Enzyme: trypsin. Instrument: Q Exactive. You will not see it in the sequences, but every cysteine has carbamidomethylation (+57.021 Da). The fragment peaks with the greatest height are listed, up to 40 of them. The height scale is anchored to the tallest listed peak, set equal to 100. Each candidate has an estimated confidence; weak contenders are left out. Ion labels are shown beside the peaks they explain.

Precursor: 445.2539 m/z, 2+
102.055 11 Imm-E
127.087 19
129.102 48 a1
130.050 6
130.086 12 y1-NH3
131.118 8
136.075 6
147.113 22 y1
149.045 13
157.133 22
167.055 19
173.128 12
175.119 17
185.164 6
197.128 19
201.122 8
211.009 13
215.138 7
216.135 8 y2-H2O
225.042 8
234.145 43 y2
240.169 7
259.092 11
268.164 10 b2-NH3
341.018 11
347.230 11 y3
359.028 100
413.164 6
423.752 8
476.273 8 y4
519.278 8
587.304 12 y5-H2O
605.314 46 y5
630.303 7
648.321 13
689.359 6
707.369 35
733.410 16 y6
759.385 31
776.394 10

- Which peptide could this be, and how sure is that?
  - (carb)-LKEEISK (90%)

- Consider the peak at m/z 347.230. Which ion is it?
  The m/z 347.230 peak is y3, meaning the last 3 residues (ISK), charge 1+.